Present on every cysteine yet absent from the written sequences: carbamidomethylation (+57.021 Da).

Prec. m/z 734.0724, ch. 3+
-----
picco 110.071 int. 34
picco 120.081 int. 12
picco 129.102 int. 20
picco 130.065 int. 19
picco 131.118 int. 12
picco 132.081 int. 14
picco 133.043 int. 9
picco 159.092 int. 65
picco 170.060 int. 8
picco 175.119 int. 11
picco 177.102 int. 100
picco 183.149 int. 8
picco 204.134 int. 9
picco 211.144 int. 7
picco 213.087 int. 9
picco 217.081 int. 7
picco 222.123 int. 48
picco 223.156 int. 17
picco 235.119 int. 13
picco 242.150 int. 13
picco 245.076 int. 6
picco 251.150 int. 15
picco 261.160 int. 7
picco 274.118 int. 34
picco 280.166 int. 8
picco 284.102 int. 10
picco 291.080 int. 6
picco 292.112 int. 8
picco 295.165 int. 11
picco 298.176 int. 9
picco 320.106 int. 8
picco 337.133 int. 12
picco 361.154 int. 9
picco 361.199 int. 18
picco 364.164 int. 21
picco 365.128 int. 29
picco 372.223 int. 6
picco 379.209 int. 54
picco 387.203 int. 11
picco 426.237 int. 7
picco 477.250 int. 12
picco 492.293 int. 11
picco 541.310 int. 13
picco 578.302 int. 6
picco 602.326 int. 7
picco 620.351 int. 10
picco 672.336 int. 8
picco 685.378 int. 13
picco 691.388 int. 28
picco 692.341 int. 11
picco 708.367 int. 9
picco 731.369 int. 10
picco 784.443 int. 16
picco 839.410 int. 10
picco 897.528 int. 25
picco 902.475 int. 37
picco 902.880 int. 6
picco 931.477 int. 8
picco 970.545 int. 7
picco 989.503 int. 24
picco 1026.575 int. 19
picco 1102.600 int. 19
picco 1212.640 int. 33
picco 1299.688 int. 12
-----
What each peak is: 295.165 y2 +IY, 685.378 y5 +RPH, 784.443 y6 +V, 897.528 y7 +L, 1026.575 y8 +E, 1299.688 y10 +SW, 242.150 b2 +LQ, 379.209 b3 +H, 492.293 b4 +I, 620.351 b5 +Q, 691.388 b6 +A, 361.199 b3-18, 970.545 b9-18, 280.166 int(PLS-18), 298.176 int(PLS), 387.203 int(LSW), 110.071 Imm-H, 159.092 Imm-W
Likeliest peptide: LQHIQAPLSWELVRPHIY
Estimated confidence: 99%
Also possible: none found
Modified residues: none
Elemental formula: C104H158N28O25
Calculated mass: 2199.1953 Da
Mass error: +0.0 ppm
Intensity explained: 34%
Residues the ladder does not order: L1-Q2, P7-L8, S9-W10, R14-H16, I17-Y18

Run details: Sample species: Homo sapiens. Conditions of this sample: clinical group: histologically normal; time: adult; material: liver; extract: basic reversed-phase peptide fractionation; method: basic reversed-phase fractionation, LTQ Orbitrap Elite; fraction: 05. Fragmented using HCD.